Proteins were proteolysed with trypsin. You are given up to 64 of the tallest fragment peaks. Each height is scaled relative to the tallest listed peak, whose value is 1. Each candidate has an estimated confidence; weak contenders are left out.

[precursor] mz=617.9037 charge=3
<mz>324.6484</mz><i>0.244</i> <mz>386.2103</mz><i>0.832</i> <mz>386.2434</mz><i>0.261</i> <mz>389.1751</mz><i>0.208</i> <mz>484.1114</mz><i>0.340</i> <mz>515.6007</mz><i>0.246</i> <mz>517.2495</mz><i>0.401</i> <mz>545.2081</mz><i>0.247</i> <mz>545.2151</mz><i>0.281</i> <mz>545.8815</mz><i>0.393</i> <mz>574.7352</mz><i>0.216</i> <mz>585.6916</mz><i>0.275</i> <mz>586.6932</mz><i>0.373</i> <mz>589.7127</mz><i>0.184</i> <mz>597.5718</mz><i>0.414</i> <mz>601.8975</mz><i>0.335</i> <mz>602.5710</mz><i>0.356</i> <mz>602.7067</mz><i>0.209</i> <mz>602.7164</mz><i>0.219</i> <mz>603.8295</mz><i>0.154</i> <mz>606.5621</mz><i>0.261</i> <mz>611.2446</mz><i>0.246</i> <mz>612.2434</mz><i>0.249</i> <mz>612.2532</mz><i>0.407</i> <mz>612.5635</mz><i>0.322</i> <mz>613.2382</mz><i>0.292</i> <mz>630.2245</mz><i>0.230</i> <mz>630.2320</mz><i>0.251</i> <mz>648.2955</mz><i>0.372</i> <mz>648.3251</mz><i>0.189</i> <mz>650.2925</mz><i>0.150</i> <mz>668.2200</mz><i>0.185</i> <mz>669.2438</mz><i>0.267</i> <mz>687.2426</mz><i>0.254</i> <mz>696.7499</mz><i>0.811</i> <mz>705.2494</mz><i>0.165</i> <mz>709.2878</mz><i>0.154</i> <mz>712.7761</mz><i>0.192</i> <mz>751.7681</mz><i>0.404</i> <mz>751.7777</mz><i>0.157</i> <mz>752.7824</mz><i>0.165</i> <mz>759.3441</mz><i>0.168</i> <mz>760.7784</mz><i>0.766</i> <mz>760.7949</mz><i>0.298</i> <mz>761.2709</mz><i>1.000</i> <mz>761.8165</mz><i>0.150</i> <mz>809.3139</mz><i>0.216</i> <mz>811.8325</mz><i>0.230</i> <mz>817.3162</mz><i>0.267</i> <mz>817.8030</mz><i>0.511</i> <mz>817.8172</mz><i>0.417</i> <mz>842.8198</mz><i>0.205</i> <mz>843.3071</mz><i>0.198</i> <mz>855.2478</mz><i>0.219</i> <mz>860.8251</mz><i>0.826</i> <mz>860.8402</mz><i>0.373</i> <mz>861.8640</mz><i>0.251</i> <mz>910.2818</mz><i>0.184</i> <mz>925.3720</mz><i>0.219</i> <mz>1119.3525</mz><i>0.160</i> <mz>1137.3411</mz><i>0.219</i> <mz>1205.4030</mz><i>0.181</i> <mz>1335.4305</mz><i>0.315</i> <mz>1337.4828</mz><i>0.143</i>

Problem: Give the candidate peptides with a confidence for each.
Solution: MSIEY[Phospho]KY[Phospho]EMMPNR - confident, 99%

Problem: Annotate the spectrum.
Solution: 324.6484 (y5 2+); 386.2103 (y3); 389.1751 (y6 2+); 517.2495 (y4); 545.2081 (y11 3+); 574.7352 (y8 2+); 602.7067 (b8 2+); 648.2955 (y5); 668.2200 (b9 2+); 687.2426 (y9-H2O 2+); 751.7681 (y10-H2O 2+); 760.7784 (y10 2+); 817.3162 (y11 2+); 817.8172 (y11 2+ iso1); 860.8251 (y12 2+); 1335.4305 (b9)